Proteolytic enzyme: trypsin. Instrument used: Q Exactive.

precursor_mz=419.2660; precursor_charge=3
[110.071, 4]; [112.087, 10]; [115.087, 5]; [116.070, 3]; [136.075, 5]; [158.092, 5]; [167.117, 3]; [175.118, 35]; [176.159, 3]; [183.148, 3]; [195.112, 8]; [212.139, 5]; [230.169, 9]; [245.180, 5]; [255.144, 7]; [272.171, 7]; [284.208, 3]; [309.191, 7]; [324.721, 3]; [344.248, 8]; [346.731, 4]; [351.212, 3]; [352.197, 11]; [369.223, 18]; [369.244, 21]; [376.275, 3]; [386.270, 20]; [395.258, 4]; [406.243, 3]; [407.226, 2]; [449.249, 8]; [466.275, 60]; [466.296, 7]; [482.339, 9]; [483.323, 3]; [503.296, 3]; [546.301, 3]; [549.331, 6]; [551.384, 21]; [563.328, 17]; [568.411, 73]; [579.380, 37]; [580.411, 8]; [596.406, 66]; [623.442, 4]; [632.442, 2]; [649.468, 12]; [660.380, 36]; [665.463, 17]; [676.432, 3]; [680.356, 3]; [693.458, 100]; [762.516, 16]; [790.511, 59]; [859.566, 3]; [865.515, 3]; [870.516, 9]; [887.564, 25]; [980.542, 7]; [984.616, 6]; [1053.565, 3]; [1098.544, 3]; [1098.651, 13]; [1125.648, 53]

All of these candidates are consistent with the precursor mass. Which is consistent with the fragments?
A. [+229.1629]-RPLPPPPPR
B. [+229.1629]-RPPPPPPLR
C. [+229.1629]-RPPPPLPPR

A: [+229.1629]-RPLPPPPPR. Matches (b and y ions) = 14 for A, 4 for B and 8 for C.

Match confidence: 99%
Fragment assignments: immonium R-NH3 at 112.087, y1-NH3 at 158.092, internal PP-CO at 167.117, y1 at 175.118, internal PP at 195.112, tag ion at 230.169, y2-NH3 at 255.144, y2 at 272.171, y3-H2O at 351.212, y3-NH3 at 352.197, y3 at 369.223, b1 at 386.270, y4-NH3 at 449.249, y4 at 466.275, b2-NH3 at 466.296, b2 at 483.323, y5-NH3 at 546.301, y5 at 563.328, a3 at 568.411, b3-NH3 at 579.380, b3 at 596.406, y6 at 660.380, a4 at 665.463, b4-NH3 at 676.432, b4 at 693.458, a5 at 762.516, b5 at 790.511, a6 at 859.566, y8 at 870.516, b6 at 887.564, b7 at 984.616